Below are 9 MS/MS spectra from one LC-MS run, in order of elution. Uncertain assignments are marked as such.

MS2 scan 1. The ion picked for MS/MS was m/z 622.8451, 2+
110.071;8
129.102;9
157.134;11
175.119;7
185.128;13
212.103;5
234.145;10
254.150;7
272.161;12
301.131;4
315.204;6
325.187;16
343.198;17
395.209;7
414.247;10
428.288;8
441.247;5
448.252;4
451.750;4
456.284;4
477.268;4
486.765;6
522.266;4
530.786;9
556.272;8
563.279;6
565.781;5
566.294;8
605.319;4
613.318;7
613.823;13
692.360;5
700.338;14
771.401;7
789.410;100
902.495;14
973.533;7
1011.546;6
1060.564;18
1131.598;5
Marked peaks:
234.145	y(2)+ +SK
477.268	y(4)+ +KD
692.360	y(6)+ +SQ
789.410	y(7)+ +P
395.209	y(7)++
902.495	y(8)+ +L
451.750	y(8)++
973.533	y(9)+ +A
1060.564	y(10)+ +S
530.786	y(10)++
1131.598	y(11)+ +A
185.128	b(2)+ +LA
272.161	b(3)+ +S
343.198	b(4)+ +A
456.284	b(5)+ +L
1011.546	b(10)+
129.102	y(1)-H2O+
771.401	y(7)-H2O+
254.150	b(3)-H2O+
325.187	b(4)-H2O+
157.134	a(2)+
315.204	a(4)+
428.288	a(5)+
441.247	PSQK internal
556.272	PSQKD internal
Candidates, best first:
- LASALPSQKDSK (prob. 99%)
Monoisotopic mass: 1243.6772 Da
Intensity explained: 75%
Protein's organism: Akkermansia muciniphila
Stretches of unproven order: S7-Q8, K9-D10, S11-K12

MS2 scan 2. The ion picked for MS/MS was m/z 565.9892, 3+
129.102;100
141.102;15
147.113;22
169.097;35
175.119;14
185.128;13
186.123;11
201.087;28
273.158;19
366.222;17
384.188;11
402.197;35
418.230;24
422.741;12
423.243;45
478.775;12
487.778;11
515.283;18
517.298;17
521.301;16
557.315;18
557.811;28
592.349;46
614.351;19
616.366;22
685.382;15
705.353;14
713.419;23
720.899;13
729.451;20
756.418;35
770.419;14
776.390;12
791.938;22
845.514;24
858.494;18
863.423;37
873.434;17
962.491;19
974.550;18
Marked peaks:
175.119	y(1)+ +R
592.349	y(10)++
685.382	y(12)++ +AD
720.899	y(13)++ +A
756.418	y(14)++ +A
791.938	y(15)++ +A
185.128	b(2)+ +IA
Candidates, best first:
- IAAAADPVKQRTEAVR (prob. 90%)
Monoisotopic mass: 1694.9428 Da
Intensity explained: 17%
Protein's organism: Akkermansia muciniphila
Stretches of unproven order: A5-D6, P7-V15
Probable second peptide in the scan: SGKEIVVKAEA/2 at m/z 565.82, with b(3)+ 273.158, b(4)+ 402.197, y(4)+ 418.230, b(5)+ 515.283, y(5)+ 517.298, b(6)+ 614.351, y(6)+ 616.366, b(7)+ 713.419, y(7)+ 729.451, y(8)+ 858.494

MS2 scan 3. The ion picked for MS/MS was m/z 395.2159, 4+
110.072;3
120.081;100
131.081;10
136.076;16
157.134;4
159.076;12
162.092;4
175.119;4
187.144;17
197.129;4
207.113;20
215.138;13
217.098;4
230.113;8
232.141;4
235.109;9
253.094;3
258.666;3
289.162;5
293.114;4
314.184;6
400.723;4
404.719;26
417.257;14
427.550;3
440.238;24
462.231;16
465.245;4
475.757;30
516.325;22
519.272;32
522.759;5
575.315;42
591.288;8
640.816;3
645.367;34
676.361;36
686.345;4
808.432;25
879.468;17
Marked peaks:
175.119	y(1)+ +R
400.723	y(7)++
465.245	y(8)++ +E
522.759	y(9)++ +D
591.288	y(10)++ +H
640.816	y(11)++ +V
427.550	y(11)+++
516.325	b(5)-H2O+
258.666	b(5)-H2O++
157.134	a(2)+
110.072	H immonium
Candidates, best first:
- IAIVHDEPGVTRDR (prob. 90%)
Monoisotopic mass: 1576.8322 Da
Intensity explained: 10%
Protein's organism: Akkermansia muciniphila
Stretches of unproven order: I1-I3, P8-D13
Probable second peptide in the scan: FSAAYEVKNR/3 at m/z 395.54, with b(2)+ 235.109, y(2)+ 289.162, y(3)+ 417.257, y(5)+ 645.367, y(6)+ 808.432, y(7)+ 879.468

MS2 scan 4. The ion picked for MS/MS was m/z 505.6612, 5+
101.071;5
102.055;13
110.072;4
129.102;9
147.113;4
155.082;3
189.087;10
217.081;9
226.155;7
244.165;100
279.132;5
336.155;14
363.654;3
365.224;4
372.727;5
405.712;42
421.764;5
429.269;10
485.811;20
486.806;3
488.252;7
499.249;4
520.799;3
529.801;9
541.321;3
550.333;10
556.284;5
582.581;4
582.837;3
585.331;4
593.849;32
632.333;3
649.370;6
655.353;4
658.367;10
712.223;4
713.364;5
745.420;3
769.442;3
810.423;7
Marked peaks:
147.113	y(1)+ +K
372.727	y(6)++
429.269	y(7)++ +I
485.811	y(8)++ +L
550.333	y(9)++ +E
593.849	y(10)++ +S
658.367	y(11)++ +E
488.252	y(21)^5
217.081	b(2)+ +SE
129.102	y(1)-H2O+
585.331	y(10)-NH3++
649.370	y(11)-H2O++
189.087	a(2)+
101.071	Q immonium
102.055	E immonium
110.072	H immonium
Candidates, best first:
- SEQQQAHPTTTESELIAVRRDK (prob. 90%)
Monoisotopic mass: 2523.2677 Da
Intensity explained: 39%
Protein's organism: Akkermansia muciniphila
Stretches of unproven order: Q3-T11, A17-D21
Probable second peptide in the scan: RGDNLVIIADGKNK/3 at m/z 504.96, with b(5)+ 556.284, y(6)+ 632.333, b(6)+ 655.353, y(7)+ 745.420

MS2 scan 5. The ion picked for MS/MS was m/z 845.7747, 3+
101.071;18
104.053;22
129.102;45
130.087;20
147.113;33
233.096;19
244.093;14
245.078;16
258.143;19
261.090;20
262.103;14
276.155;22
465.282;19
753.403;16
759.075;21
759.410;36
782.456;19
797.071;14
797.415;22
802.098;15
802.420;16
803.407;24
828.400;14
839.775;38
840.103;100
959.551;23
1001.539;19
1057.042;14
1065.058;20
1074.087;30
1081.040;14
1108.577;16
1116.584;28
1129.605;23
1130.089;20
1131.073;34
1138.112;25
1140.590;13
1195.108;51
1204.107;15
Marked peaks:
147.113	y(1)+ +K
276.155	y(2)+ +E
465.282	y(8)++
959.551	y(17)++
1074.087	y(19)++ +ND
1138.112	y(20)++ +Q
759.075	y(20)+++
261.090	b(2)+ +ME
1081.040	b(19)++
1195.108	b(21)++ +VE
129.102	y(1)-H2O+
130.087	y(1)-NH3+
258.143	y(2)-H2O+
1065.058	y(19)-H2O++
1129.605	y(20)-NH3++
233.096	a(2)+
839.775	parent-H2O+++
840.103	parent-NH3+++
101.071	Q immonium
104.053	M immonium
759.410	y(20)+++ isotope
Candidates, best first:
- MEQNDISSRIVFADRGKVNVEK (prob. 90%)
Monoisotopic mass: 2534.2911 Da
Intensity explained: 64%
Protein's organism: Akkermansia muciniphila
Stretches of unproven order: M1-E2, N4-D5, I6-D14, R15-N19

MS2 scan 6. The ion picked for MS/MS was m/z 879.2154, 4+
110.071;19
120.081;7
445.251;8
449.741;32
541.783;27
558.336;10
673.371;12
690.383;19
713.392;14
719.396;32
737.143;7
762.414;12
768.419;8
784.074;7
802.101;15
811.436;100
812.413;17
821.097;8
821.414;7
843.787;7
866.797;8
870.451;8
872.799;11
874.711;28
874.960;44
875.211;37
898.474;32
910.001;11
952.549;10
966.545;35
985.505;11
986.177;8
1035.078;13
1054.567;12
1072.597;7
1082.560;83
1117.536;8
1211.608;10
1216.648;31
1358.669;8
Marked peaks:
445.251	y(5)+
558.336	y(6)+ +I
673.371	y(7)+ +D
898.474	y(9)+ +PQ
449.741	y(9)++
985.505	y(10)+ +S
1082.560	y(11)+ +P
541.783	y(11)++
1211.608	y(12)+ +E
1358.669	y(13)+ +F
1054.567	b(11)+
910.001	b(18)++
966.545	b(19)++ +L
1035.078	b(20)++ +H
690.383	b(20)+++
719.396	b(21)+++ +S
768.419	b(22)+++ +F
1216.648	b(23)++ +E
811.436	b(23)+++
843.787	b(24)+++ +P
872.799	b(25)+++ +S
986.177	b(28)+++ +PQD
874.711	parent-H2O++++
874.960	parent-NH3++++
110.071	H immonium
120.081	F immonium
875.211	parent-NH3++++ isotope
Candidates, best first:
- AIGGSRVQVADLLRPNGNLHSFEPSPQDIAAAGR (prob. 90%)
Monoisotopic mass: 3512.8237 Da
Intensity explained: 84%
Protein's organism: Akkermansia muciniphila
Stretches of unproven order: A1-D11, L12-N18, P26-Q27, A30-R34

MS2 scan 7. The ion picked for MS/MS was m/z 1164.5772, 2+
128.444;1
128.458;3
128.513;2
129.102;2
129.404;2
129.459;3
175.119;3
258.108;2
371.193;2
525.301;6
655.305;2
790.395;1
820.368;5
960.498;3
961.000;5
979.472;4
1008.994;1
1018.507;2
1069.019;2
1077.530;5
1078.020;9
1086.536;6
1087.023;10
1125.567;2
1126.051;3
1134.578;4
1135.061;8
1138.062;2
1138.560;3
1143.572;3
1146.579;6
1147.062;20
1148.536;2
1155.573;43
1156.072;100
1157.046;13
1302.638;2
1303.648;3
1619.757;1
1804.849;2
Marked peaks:
175.119	y(1)+ +R
525.301	y(4)+ +GRH
820.368	b(6)+
1008.994	b(16)++
1077.530	b(17)++ +H
1069.019	b(17)-NH3++
1155.573	parent-H2O++
1156.072	parent-NH3++
Candidates, best first:
- QRYWGEPFPIVWEDGRHR (prob. 60%)

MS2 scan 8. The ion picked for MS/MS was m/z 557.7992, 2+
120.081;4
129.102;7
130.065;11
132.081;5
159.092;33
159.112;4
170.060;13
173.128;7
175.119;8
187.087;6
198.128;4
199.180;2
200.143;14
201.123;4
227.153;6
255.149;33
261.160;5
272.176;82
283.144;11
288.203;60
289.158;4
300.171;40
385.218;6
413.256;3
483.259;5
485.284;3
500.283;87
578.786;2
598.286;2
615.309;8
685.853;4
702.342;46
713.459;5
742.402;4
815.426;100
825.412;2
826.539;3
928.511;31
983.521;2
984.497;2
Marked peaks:
175.119	y(1)+ +R
288.203	y(2)+ +L
702.342	y(6)+
815.426	y(7)+ +I
928.511	y(8)+ +L
300.171	b(2)+ +WL
413.256	b(3)+ +I
500.283	b(4)+ +S
615.309	b(5)+ +D
385.218	y(3)-H2O+
483.259	y(4)-NH3+
598.286	y(5)-NH3+
272.176	a(2)+
173.128	IS-CO internal
201.123	IS internal
159.092	W immonium
Candidates, best first:
- WLISDPDLR (prob. 99%)
Monoisotopic mass: 1113.5819 Da
Intensity explained: 77%
Protein's organism: Akkermansia muciniphila
Stretches of unproven order: P6-D7

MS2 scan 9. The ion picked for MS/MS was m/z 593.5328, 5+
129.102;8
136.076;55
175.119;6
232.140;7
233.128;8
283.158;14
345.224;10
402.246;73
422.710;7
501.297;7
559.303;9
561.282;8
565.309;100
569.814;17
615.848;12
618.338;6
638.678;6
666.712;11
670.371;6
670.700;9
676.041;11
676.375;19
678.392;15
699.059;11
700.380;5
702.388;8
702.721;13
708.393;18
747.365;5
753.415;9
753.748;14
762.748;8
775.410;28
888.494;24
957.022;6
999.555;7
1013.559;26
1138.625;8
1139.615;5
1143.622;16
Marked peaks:
175.119	y(1)+ +R
232.140	y(2)+ +G
345.224	y(3)+ +I
402.246	y(4)+ +G
565.309	y(5)+ +Y
283.158	y(5)++
678.392	y(6)+ +I
1138.625	y(10)+
569.814	y(10)++
775.410	b(7)+
888.494	b(8)+ +I
957.022	b(17)++
1013.559	b(18)++ +L
676.041	b(18)+++
708.393	b(19)+++ +P
1143.622	b(20)++ +Y
762.748	b(20)+++
136.076	Y immonium
676.375	b(18)+++ isotope
Candidates, best first:
- ARLFGTEIPNEKRIEASLPYIYGIGR (prob. 90%)
Monoisotopic mass: 2962.6029 Da
Intensity explained: 72%
Protein's organism: Akkermansia muciniphila
Stretches of unproven order: A1-E7, P9-A16

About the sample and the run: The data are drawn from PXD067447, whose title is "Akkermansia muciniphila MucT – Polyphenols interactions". Species: Akkermansia muciniphila ATCC BAA-835. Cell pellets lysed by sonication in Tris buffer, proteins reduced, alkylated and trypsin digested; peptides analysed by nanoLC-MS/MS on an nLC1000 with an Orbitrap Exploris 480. Sample conditions: strain: MucT (ATCC BAA-835); material: cells; medium: basal medium; treatment: vehicle control; time: 21 h. Proteins were cut into peptides with trypsin. Tandem mass spectra were obtained on Orbitrap Exploris 480 by means of HCD fragmentation.